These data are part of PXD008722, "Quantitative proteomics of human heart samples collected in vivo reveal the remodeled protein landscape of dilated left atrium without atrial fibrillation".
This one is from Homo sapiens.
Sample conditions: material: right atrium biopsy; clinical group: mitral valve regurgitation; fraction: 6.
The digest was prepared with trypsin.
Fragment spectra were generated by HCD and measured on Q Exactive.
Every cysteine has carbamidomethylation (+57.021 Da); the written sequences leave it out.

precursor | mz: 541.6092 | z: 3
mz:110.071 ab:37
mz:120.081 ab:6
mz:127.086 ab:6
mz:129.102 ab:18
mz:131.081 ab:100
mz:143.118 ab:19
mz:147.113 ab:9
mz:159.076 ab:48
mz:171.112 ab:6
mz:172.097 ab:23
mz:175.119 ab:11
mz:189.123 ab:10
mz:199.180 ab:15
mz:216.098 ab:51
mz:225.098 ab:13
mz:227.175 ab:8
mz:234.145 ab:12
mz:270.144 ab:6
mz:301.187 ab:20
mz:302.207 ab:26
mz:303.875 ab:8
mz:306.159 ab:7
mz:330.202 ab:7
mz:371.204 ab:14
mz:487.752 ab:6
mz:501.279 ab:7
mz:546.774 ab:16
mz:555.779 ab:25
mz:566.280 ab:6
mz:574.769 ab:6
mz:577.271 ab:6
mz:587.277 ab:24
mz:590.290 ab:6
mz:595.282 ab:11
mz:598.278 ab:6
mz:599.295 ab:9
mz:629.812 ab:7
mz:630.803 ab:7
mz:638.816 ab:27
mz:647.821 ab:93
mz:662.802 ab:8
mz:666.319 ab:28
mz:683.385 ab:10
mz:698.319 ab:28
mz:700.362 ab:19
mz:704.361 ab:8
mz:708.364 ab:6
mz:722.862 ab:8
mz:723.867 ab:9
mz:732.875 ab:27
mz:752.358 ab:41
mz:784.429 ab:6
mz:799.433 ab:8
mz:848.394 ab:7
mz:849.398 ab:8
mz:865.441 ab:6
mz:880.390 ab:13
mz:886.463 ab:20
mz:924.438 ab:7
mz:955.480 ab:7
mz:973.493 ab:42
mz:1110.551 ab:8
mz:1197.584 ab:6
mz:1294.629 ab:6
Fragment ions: y1 147.113; y2 234.145; y3 371.204; y5 587.277; y6 700.362; y7 799.433; y8 886.463; y9 973.493; y10 1110.551; y10^2 555.779; y11 1197.584; y11^2 599.295; y12 1294.629; y12^2 647.821; y13^2 704.361; y14^2 732.875; b2 159.076; b3 216.098; y1-18 129.102; y9-18 955.480; y10-18^2 546.774; y11-18^2 590.290; y12-18^2 638.816; y14-18^2 723.867; a2 131.081; int. GL-28 143.118; int. GL 171.112; int. SH 225.098; int. PSHSSV 595.282; immonium H 110.071
Putative peptide: SAGLPSHSSVISQ[+0.9840]HSK
ID confidence: secure, 98%
Calculated monoisotopic mass: 1621.8060 Da | Matched intensity: 65% | Bond coverage: 13 of 15 | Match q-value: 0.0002 | Organism: Homo sapiens | Measured neutral mass: 1621.806 Da | Order not fixed by the main ion series: S1-A2, S12-Q13